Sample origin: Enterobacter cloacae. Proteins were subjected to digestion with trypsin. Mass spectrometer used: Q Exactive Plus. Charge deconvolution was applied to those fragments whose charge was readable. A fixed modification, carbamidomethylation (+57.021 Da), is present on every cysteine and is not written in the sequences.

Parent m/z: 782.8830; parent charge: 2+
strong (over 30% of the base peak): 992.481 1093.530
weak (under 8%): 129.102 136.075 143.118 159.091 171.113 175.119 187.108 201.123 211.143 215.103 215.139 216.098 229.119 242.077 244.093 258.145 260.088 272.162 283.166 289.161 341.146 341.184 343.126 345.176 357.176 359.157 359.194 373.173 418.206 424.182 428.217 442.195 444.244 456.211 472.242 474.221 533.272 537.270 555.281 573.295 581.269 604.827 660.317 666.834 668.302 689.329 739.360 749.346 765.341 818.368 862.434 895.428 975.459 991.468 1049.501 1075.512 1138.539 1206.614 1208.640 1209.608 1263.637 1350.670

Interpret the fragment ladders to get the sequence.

The precursor at m/z 782.8830 with charge 2+ has a neutral mass of 1563.751 Da.

The y ladder begins at 19.018 (water plus a proton) and is read from the C-terminus:
y1 175.119: +156.101 = R
y2 289.161: +114.042 = N
y3 418.206: +129.045 = E
y4 581.269: +163.063 = Y
y5 668.302: +87.033 = S
y7 895.428: +227.126 = maybe A + R, or L/I + N, or Q + V; order not shown
y8 992.481: +97.053 = P
y9 1093.530: +101.049 = T
y10 1206.614: +113.084 = L/I
y11 1263.637: +57.023 = G
y12 1350.670: +87.033 = S
From the end of the y ladder to the whole peptide (MH+): 214.09 = maybe D + V; order not shown

b series, read from the N-terminus, beginning at a proton (1.007):
b2 215.103: +214.096 = maybe D + V; order not shown
b4 359.157: +144.054 = maybe G + S; order not shown
b5 472.242: +113.085 = L/I
b6 573.295: +101.053 = T

Combined: (214.096 Da)SGLTP(227.126 Da)SYENR. These steps give only the mass of each gap. I and L are not distinguished.

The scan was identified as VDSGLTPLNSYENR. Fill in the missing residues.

214.096 Da is VD, whose residues add up to 214.095.
227.126 Da is LN, whose residues add up to 227.127.
Calculated mass 1563.753 Da; observed 1563.751 Da.

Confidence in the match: near certain, 99%
Peak annotations: 175.119 y1, 289.161 y2, 418.206 y3, 581.269 y4, 668.302 y5, 895.428 y7, 992.481 y8, 1093.530 y9, 1206.614 y10, 1263.637 y11, 1350.670 y12, 215.103 b2, 359.157 b4, 472.242 b5, 573.295 b6, 975.459 y8-17, 1075.512 y9-18, 666.834 y12-18^2+, 341.146 b4-18, 555.281 b6-18, 187.108 a2, 444.244 a5, 143.118 internal-GL-28, 171.113 internal-GL, 211.143 internal-PL, 215.139 internal-LT, 216.098 internal-EN-28, 242.077 internal-DSG-18, 244.093 internal-EN, 258.145 internal-SGL, 260.088 internal-DSG, 272.162 internal-GLT, 359.194 internal-SGLT, 373.173 internal-DSGL, 136.075 imm(Y)